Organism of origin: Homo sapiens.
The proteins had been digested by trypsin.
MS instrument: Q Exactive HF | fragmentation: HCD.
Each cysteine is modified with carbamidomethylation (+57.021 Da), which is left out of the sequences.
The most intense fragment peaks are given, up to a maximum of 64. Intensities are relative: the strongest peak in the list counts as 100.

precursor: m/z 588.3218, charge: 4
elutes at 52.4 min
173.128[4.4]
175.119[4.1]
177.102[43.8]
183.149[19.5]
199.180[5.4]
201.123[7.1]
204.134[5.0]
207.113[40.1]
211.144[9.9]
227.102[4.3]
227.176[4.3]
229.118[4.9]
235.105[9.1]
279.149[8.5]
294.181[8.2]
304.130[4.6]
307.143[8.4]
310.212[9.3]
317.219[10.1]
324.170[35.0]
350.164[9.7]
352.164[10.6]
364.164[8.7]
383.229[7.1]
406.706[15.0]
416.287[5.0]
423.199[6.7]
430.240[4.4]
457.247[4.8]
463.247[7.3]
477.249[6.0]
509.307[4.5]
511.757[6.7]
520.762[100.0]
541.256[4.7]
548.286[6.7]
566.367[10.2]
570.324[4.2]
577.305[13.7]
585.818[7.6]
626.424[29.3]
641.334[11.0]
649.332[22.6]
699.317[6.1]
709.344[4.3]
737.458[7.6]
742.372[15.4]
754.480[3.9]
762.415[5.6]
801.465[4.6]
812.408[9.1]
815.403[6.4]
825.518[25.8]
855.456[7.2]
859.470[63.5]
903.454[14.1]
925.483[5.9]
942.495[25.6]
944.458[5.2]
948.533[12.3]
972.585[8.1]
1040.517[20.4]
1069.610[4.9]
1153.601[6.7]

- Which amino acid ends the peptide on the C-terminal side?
  K, lysine.

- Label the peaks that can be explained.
  307.143,y2 +CK
364.164,y3 +G
477.249,y4 +L
548.286,y5 +A
649.332,y6 +T
762.415,y7 +I
859.470,y8 +P
430.240,y8^2
1069.610,y10 +PL
699.317,b6
350.164,b6^2
812.408,b7 +L
406.706,b7^2
925.483,b8 +L
463.247,b8^2
1040.517,b9 +D
520.762,b9^2
1153.601,b10 +L
577.305,b10^2
641.334,b11^2 +Q
511.757,b9-18^2
183.149,int. PL-28
199.180,int. LL-28
201.123,int. LD-28
211.144,int. PL
227.176,int. LL
229.118,int. LD
383.229,int. PITA

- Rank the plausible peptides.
  HPPHTELLDLQPLPITALGCK (99%)

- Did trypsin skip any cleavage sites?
  Zero.

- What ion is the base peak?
  Peak at m/z 520.762, assigned b9^2: the first 9 residues (HPPHTELLD), charge 2+.